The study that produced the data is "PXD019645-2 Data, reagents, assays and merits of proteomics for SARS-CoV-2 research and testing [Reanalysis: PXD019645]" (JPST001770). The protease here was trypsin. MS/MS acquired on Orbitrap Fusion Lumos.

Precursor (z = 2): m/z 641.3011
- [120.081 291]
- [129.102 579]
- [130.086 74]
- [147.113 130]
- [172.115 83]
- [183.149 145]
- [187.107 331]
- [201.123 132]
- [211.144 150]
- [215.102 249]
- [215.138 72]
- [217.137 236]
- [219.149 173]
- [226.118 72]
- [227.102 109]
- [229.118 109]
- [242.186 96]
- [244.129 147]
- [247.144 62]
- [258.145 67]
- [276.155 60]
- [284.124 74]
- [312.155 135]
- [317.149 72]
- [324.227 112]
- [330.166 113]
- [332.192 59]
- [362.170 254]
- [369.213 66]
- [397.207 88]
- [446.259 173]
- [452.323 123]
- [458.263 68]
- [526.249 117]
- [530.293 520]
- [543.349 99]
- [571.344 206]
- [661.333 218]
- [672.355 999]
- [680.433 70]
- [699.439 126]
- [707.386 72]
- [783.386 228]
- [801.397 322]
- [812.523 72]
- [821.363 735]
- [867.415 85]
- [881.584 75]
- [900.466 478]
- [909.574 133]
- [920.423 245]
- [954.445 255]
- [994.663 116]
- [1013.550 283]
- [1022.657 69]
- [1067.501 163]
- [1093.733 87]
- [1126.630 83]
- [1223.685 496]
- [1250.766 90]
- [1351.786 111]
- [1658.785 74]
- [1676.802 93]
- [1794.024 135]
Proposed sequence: DVFVC(cam)MPTGAGK
P(correct): 99%
Modifications: carbamidomethylation on C5; Formula: C55H88N14O17S2; Error: -1.3 ppm; Share of listed intensity explained: 32%; Backbone bonds with an ion: 7 of 11; Observed mass: 1280.588 Da
Fragment ions: 120.081 [immonium F], 129.102 [y1-H2O], 130.086 [y1-NH3], 147.113 [y1], 187.107 [a2], 215.102 [b2], 258.145 [y3-NH3], 332.192 [y4], 362.170 [b3], 530.293 [y6], 661.333 [y7], 821.363 [y8], 1067.501 [y10]